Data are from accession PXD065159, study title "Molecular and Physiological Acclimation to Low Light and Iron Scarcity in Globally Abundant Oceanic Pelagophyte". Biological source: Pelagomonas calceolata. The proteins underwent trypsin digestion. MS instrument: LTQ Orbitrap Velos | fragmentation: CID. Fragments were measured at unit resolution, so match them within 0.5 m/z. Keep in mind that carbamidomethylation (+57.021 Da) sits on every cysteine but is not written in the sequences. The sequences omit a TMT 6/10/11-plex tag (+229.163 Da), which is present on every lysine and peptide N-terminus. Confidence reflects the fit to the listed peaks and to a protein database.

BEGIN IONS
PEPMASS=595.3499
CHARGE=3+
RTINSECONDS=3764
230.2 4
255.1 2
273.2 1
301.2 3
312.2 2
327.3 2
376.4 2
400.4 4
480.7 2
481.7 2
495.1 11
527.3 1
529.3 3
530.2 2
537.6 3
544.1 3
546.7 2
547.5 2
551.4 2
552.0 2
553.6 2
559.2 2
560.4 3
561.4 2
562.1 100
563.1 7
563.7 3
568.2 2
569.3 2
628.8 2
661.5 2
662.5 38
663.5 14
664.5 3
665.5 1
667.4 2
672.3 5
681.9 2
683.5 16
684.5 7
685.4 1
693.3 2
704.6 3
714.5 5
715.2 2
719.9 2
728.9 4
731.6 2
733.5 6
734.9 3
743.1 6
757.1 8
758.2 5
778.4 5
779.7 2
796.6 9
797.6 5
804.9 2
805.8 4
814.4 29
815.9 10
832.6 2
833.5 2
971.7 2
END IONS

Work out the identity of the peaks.
y(7) at 683.5, y(8) +L at 796.6, y(11)(2+) +AVR at 562.1, b(1) +A at 301.2, b(2) +V at 400.4, b(4) +FD at 662.5, b(5) +A at 733.5, b(7)(2+) +VR at 495.1, b(13)(2+) at 757.1, b(14)(2+) +P at 805.8, b(4) M+1 at 663.5, y(7) M+1 at 684.5, y(8) M+1 at 797.6

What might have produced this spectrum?
#1 AVFDAVRLPGSLGPR, secure